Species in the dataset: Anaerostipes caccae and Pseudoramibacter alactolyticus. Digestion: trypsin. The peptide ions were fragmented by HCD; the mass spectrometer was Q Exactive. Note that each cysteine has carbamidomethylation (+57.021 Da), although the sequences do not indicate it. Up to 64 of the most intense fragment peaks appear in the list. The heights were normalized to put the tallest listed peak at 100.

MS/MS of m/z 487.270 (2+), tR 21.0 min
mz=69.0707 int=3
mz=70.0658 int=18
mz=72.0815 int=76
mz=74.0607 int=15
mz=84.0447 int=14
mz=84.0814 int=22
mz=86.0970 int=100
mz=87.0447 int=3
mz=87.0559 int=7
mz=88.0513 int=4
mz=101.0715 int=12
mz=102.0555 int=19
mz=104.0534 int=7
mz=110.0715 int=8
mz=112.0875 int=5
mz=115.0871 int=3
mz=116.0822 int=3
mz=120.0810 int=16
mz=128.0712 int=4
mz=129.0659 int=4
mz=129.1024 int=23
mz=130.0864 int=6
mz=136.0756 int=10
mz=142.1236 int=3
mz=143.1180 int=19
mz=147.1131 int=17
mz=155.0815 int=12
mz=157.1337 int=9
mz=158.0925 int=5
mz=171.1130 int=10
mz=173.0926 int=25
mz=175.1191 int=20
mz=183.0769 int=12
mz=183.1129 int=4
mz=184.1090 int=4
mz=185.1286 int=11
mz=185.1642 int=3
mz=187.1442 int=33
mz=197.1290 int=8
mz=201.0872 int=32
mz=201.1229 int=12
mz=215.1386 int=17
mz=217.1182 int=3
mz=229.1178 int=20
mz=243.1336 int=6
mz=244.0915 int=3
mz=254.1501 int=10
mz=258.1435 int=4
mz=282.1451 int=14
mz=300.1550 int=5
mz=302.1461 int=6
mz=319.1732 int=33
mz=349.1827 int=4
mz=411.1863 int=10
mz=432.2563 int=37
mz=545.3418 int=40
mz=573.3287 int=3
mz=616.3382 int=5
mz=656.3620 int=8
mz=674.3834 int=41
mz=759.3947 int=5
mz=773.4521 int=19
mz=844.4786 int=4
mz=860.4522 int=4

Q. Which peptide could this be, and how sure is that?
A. EAVEIIGSR - near certain, 99%

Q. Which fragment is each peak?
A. 72.0815 imm V, 84.0447 imm E-H2O, 86.0970 imm L/I, 102.0555 a1, 112.0875 imm R-NH3, 143.1180 int. AV-CO, 158.0925 y1-NH3, 171.1130 int. AV, 173.0926 a2, 175.1191 y1, 183.0769 b2-H2O, 201.0872 b2, 201.1229 int. VE-CO, 215.1386 int. EI-CO, 229.1178 int. VE, 243.1336 int. EI, 258.1435 int. IGS, 282.1451 b3-H2O, 300.1550 b3, 302.1461 y3-NH3, 319.1732 y3, 411.1863 b4-H2O, 432.2563 y4, 545.3418 y5, 674.3834 y6, 773.4521 y7

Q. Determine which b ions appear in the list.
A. b2 and b3.

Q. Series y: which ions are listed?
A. y1, y3, y4, y5, y6 and y7.

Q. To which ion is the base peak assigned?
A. It is imm L/I at m/z 86.0970: the immonium ion of leucine or isoleucine.